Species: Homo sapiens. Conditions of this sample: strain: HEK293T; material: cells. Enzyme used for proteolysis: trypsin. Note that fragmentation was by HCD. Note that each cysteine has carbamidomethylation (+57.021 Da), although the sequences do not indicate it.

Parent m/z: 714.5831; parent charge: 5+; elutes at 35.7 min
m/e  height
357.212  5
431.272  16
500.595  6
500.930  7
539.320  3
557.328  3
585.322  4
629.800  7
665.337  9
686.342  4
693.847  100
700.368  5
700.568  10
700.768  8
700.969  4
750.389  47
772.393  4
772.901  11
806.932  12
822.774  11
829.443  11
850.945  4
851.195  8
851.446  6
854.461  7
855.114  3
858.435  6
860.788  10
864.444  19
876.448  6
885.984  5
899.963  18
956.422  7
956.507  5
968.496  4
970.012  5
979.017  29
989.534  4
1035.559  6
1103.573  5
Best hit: EKVTVMSTINPTKDLLADLIGCQRLPEDQRK (confidence 99%)
Modified residues: only the fixed ones
Molecular formula: C152H262N44O50S2
Calculated monoisotopic mass: 3567.8753 Da
Precursor error: +1.1 ppm
Backbone bonds with an ion: 16 of 30
From protein: Serine/threonine-protein kinase PRP4 homolog (PRP4K, Q13523)
Position in protein: 941-971
Neutral mass: 3567.879 Da
Residues the ladder does not order: E1-V3, T4-V5, M6-T8, P11-D14, Q23-L25, P26-D28, Q29-K31
Peak assignments:
357.212: b_3
431.272: y_3
500.595: y_12+++
500.930: y_12+++ M+1
539.320: b_5-H2O
557.328: b_5
585.322: y_9++
665.337: y_10++
693.847: y_11++
750.389: y_12++
772.393: y_6
772.901: b_14++
806.932: y_13++
822.774: y_21+++
829.443: b_15++
858.435: b_8-H2O
860.788: y_22+++
864.444: y_14++
876.448: b_8
885.984: b_16++
899.963: y_15++
956.507: y_16++
970.012: b_18-H2O++
979.017: b_18++
989.534: b_9
1035.559: b_19++
1103.573: b_10